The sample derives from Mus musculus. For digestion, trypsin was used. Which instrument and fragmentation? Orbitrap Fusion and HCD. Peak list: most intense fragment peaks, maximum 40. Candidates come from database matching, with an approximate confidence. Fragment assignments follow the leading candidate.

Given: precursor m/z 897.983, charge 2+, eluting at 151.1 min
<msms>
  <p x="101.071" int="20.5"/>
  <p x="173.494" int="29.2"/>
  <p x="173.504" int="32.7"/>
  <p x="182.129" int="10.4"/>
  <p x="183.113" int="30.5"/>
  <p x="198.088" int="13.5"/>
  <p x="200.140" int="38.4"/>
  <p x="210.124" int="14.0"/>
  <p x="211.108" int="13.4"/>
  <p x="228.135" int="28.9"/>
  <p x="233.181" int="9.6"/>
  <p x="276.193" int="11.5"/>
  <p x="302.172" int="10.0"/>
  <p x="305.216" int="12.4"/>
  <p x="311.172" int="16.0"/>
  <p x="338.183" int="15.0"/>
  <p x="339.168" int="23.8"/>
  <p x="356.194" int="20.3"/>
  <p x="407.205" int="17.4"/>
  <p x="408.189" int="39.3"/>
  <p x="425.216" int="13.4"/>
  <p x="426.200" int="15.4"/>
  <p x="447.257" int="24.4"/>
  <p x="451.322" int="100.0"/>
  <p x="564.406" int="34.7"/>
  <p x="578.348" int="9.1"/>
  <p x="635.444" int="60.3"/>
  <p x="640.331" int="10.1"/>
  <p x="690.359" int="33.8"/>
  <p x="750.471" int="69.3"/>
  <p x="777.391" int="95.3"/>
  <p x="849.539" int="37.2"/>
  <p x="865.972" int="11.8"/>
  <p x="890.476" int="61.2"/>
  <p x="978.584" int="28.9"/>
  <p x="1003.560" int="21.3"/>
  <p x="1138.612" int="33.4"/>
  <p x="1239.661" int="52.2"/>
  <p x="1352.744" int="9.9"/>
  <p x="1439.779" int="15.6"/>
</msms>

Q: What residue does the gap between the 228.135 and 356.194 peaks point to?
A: Delta = 128.059; match: glutamine (Q) (residue mass 128.059).

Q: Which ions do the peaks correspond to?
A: 451.32 y1 | 564.41 y2 | 635.44 y3 | 750.47 y4 | 849.54 y5 | 978.58 y6 | 1138.61 y7 | 1239.66 y8 | 1352.74 y9 | 1439.78 y10 | 228.14 b2 | 356.19 b3 | 210.12 b2-H2O | 211.11 b2-NH3 | 338.18 b3-H2O | 339.17 b3-NH3 | 425.22 b4-H2O | 426.20 b4-NH3 | 640.33 b6-NH3 | 101.07 a1 | 200.14 a2 | 302.17 SLT internal | 305.22 whole tag

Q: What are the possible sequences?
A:
1. QVQSLTC(cam)EVDALK(tmtpro) | 99%

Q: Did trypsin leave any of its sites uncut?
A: Zero.

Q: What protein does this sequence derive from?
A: Vimentin (Vim, P20152), residues 322 to 334.

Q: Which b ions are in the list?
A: b2 and b3.